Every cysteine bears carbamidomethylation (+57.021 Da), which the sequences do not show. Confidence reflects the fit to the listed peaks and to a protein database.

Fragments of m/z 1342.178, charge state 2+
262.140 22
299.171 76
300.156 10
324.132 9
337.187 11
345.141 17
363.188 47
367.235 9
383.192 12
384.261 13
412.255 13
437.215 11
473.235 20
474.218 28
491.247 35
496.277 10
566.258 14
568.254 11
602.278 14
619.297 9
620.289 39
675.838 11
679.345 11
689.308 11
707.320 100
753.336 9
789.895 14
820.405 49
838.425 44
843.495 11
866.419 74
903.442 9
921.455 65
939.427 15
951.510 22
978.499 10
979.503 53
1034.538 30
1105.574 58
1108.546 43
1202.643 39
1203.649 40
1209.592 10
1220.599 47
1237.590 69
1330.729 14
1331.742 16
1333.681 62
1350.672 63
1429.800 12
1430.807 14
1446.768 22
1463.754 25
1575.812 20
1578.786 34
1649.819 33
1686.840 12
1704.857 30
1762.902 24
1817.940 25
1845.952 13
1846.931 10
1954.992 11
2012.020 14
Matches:
- LGQIMEGHLEEIIDALTLSEQTDK (firm)
Mods: none | Calculated monoisotopic mass: 2682.3422 Da | Intensity explained: 85% | Cleavages seen: 19 of 23 | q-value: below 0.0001 | Source protein: Peptide chain release factor 1 (prfA, P66018) | Location: 326-349 | Observed mass: 2682.341 Da
Fragment ions: y6 (707.320), b3 (299.171), b8 (866.419), b11 (1237.590), y8 (921.455), b12 (1350.672), y12 (1333.681), y10 (1105.574), b9 (979.503), y7 (820.405), y11 (1220.599), y3 (363.188), a8 (838.425), b10 (1108.546), y5 (620.289), y4 (491.247), b14 (1578.786), b15 (1649.819), y9 (1034.538), y15 (1704.857), y4-NH3 (474.218), b13 (1463.754), y16 (1817.940), b16 (1762.902), a9 (951.510), y2 (262.140), y13 (1446.768), y14 (1575.812), y4-H2O (473.235), SEQ internal (345.141), y18 (2012.020), b14 2+ (789.895), y5-H2O (602.278), b17-H2O (1845.952), a4 (384.261), b4 (412.255), y15-H2O (1686.840), y6-H2O (689.308), b12 2+ (675.838), y17 (1954.992), EGHL internal (437.215), IDA internal (300.156), b17-NH3 (1846.931), a11 (1209.592), EGH internal (324.132), y8-H2O (903.442)

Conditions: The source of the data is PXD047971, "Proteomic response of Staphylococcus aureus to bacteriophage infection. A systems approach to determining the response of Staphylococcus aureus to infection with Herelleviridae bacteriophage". The biological source of the sample is Staphylococcus aureus. The sample: strain: SA191REV (sequence type 239); material: cells; medium: LB. Peptides were produced with trypsin as the protease. The mass spectrometer was Q Exactive HF.